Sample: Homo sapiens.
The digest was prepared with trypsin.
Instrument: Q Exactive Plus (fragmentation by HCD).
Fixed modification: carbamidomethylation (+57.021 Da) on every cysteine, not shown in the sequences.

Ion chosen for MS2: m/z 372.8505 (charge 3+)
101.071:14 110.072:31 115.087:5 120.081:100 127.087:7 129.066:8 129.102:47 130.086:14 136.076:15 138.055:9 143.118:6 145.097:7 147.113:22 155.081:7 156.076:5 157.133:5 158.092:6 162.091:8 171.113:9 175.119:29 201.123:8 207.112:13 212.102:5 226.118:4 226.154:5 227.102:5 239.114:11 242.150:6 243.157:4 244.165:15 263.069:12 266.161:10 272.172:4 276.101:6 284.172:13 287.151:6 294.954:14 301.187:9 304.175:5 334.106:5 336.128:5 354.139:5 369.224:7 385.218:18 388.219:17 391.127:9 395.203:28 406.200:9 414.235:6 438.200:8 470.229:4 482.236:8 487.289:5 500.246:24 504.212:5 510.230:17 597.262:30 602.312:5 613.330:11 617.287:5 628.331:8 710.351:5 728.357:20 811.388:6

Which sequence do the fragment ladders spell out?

A precursor at m/z 372.8505 with charge 3+ means a neutral mass of 1115.530 Da.

The y ions, taken from the C-terminus, build up from water plus a proton (19.018):
y1 147.113: +128.095 = K
y2 284.172: +137.059 = H
y3 385.218: +101.046 = T
y4 500.246: +115.028 = D
y5 613.330: +113.084 = L/I
y6 728.357: +115.027 = D
Gap between the last y ion and the whole peptide (MH+): 388.18 = a stretch of undetermined residues

b series (read from the N-terminus; start 1.007, a proton):
b2 171.113: +170.106 = tentatively A + V, or G + L/I, order unknown
b3 242.150: +71.037 = A
b5 504.212: +262.062 = tentatively D + M(+15.99), or M + M, order unknown

Joining the ladders at b 242.150 and y 728.357: 147.04 = M(+15.99)

Reading, N- to C-terminus: [170.106 Da]AM(+15.99)DLDTHK (unresolved stretches are given as masses). Read L as L or I.

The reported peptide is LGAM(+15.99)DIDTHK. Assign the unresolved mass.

LG accounts for the 170.106 gap (calc. 170.106).
Whole peptide: calculated 1115.528 Da, measured 1115.530.

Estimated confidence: 99%
Peaks accounted for: y1 (147.11), y2 (284.17), y3 (385.22), y4 (500.25), y5 (613.33), y6 (728.36), y7(2+) (438.20), b2 (171.11), b3 (242.15), b5 (504.21), y1-H2O (129.10), y1-NH3 (130.09), y2-H2O (266.16), y4-H2O (482.24), y6-H2O (710.35), y7-CH4SO(2+) (406.20), a2 (143.12), internal-GAM(+15.99) (276.10), internal-AM(+15.99)D (334.11), internal-DTH-H2O (336.13), internal-DTH (354.14), internal-GAM(+15.99)D (391.13), imm H (110.07)